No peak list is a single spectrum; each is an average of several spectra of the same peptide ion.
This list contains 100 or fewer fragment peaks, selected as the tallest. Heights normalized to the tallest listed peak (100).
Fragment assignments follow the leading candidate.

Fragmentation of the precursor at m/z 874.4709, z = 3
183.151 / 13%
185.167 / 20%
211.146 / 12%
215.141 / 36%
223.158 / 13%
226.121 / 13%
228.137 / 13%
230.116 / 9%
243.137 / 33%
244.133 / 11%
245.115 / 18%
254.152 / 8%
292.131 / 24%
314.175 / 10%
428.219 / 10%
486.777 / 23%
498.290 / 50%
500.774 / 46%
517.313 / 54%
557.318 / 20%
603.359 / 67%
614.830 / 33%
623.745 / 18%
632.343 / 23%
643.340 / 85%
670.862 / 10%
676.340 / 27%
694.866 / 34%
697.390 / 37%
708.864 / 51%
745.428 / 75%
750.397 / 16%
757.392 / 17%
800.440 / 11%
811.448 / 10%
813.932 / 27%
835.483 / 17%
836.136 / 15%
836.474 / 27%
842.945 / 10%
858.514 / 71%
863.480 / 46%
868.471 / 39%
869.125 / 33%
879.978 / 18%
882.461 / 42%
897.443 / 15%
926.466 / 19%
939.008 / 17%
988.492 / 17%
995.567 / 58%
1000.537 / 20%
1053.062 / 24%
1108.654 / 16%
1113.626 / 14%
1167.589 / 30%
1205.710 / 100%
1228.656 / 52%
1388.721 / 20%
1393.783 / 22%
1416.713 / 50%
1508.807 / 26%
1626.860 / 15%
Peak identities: 183.151 -> internal PL-CO | 211.146 -> internal PL | 230.116 -> internal TAG | 498.290 -> y9²⁺ | 500.774 -> b8²⁺ | 517.313 -> y5 | 557.318 -> b9²⁺ | 603.359 -> y11²⁺ | 614.830 -> b10²⁺ | 632.343 -> y6 | 643.340 -> b11²⁺ | 697.390 -> y13²⁺ | 708.864 -> b12²⁺ | 745.428 -> y7 | 750.397 -> b6 | 757.392 -> b13²⁺ | 811.448 -> y15²⁺ | 813.932 -> b14²⁺ | 835.483 -> a7 | 836.136 -> y22³⁺ | 836.474 -> y22³⁺ M+1 | 858.514 -> y8 | 863.480 -> b7 | 868.471 -> prec-H2O³⁺ | 879.978 -> y16²⁺ | 882.461 -> b15²⁺ | 939.008 -> b16²⁺ | 995.567 -> y9 | 1000.537 -> b8 | 1053.062 -> b18²⁺ | 1108.654 -> y10 | 1113.626 -> b9 | 1205.710 -> y11 | 1228.656 -> b10 | 1388.721 -> a12 | 1393.783 -> y13 | 1416.713 -> b12 | 1508.807 -> y14 | 1626.860 -> b14
Candidate: DVLREHIHIDGMPLHIIDTAGLR, probability 0.99
Modifications: none; Monoisotopic mass: 2620.3908 Da; Bonds covered: 14 of 22; Protein match: tRNA modification GTPase MnmE (mnmE, P25522); Residues: 253-275; Organism: Escherichia coli

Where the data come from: Organism(s): Escherichia coli. The data were collected using HCD fragmentation.